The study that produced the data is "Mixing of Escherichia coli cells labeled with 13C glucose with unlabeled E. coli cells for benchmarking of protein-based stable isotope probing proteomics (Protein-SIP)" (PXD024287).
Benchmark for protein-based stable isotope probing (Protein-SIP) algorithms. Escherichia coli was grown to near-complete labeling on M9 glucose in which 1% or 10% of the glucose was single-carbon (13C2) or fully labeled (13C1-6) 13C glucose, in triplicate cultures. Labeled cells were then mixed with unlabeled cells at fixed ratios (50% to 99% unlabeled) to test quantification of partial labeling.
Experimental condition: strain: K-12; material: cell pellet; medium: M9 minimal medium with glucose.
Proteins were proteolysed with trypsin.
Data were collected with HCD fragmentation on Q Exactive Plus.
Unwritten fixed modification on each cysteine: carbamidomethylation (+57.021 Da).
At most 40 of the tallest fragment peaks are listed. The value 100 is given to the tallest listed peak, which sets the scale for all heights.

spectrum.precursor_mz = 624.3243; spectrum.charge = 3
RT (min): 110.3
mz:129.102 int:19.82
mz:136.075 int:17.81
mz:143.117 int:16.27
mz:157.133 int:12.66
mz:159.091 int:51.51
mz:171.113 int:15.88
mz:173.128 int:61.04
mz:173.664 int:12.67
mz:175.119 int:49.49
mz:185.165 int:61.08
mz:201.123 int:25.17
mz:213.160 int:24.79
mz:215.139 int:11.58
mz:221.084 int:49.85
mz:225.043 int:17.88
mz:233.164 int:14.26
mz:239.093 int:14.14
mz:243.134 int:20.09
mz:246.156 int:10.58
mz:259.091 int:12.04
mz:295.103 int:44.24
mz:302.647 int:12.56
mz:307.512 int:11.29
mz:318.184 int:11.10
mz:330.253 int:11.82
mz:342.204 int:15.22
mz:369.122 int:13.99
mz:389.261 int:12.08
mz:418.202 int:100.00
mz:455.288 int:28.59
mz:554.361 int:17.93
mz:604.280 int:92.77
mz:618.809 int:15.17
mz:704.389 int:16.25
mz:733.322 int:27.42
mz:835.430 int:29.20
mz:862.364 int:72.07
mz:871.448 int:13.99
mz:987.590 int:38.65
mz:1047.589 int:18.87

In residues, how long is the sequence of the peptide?
Residue count: 17.

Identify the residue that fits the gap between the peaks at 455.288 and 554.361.
Taking the difference yields 99.073, in agreement with valine (V), residue mass 99.068.

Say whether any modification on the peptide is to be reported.
Nope.

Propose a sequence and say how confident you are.
LVLEVVDAGIEEWGADR - very strong, 99%

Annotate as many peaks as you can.
y1 = 175.119 | y4 = 418.202 | y5 = 604.280 | y5++ = 302.647 | y6 = 733.322 | y7 = 862.364 | b2 = 213.160 | b4 = 455.288 | b5 = 554.361 | a2 = 185.165 | int(GI-CO) = 143.117 | int(GI) = 171.113 | int(LE-CO) = 215.139 | int(LE) = 243.134 | int(EE) = 259.091 | int(VLE) = 342.204 | Imm-W = 159.091

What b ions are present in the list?
b2, b4 and b5.